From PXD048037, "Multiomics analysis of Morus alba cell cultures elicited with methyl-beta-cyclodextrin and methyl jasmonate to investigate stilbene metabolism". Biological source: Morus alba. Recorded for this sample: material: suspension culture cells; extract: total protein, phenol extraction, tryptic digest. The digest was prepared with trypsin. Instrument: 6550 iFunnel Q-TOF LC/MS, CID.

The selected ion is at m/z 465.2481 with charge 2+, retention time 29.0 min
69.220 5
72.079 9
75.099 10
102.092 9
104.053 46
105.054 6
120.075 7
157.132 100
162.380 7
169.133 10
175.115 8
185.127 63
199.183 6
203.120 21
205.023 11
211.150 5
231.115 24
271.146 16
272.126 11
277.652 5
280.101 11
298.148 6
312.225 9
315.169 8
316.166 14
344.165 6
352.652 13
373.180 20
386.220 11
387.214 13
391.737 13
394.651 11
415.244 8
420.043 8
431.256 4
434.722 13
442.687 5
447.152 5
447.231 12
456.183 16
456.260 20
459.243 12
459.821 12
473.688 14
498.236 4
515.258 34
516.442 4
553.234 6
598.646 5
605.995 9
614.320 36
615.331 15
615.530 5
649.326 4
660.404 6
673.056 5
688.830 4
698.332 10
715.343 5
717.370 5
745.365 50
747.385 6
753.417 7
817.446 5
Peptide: AIMVEPNR
Certainty: fairly high
PTMs: none | Calculated monoisotopic mass: 928.4800 Da | Bonds covered: 5 of 7 | From protein: pyruvate decarboxylase (L484_006154, W9S7M4) | Position in protein: 330-337 | Observed mass: 928.482 Da
Peak labels: 157.132 a2+, 185.127 b2+, 745.365 y6+, 104.053 imm(M), 614.320 y5+, 515.258 y4+, 231.115 internal-MV, 203.120 internal-MV-CO, 373.180 y6++, 316.166 b3+, 386.220 y3+, 72.079 imm(V), 175.115 y1+, 415.244 b4+, 498.236 y4-NH3+